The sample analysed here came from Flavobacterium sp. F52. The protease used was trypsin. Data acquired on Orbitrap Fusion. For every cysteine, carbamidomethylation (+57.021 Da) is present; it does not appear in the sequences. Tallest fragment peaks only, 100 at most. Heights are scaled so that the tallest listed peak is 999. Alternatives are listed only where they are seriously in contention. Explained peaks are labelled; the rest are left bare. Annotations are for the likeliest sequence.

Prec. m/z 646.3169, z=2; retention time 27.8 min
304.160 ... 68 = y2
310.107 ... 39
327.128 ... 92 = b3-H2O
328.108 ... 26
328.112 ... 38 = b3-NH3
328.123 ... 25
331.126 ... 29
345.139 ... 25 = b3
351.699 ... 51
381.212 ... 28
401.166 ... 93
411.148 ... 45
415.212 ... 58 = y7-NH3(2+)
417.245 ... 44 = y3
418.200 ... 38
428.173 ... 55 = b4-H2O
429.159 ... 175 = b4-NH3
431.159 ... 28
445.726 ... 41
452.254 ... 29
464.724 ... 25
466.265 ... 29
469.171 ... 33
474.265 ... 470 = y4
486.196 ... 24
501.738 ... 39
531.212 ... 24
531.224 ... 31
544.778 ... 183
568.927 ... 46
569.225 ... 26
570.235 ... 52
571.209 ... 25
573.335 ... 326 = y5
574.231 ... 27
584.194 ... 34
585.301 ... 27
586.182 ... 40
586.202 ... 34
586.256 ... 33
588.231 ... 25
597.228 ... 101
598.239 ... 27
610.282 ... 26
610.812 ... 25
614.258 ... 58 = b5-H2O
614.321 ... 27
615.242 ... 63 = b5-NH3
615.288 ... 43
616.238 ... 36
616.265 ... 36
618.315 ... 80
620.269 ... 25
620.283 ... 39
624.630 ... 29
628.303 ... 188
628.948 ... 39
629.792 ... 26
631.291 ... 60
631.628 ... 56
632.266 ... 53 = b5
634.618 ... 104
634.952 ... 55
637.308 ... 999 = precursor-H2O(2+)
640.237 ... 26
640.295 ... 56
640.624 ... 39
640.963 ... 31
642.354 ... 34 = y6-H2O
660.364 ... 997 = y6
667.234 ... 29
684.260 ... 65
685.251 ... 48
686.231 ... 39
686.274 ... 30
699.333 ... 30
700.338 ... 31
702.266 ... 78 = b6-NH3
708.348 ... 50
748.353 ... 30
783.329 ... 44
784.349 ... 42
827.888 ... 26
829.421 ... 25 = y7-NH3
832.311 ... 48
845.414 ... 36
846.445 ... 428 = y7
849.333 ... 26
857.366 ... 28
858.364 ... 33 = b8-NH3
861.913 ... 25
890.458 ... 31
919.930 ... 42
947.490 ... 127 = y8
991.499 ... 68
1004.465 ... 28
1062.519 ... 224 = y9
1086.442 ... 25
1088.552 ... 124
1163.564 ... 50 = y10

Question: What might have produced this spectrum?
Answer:
#1 QTDTWSVGLER, probability 99%

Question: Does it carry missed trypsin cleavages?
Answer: Missed cleavages: none.

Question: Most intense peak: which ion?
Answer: m/z 637.308 corresponds to precursor-H2O(2+), i.e. the whole peptide after loss of water.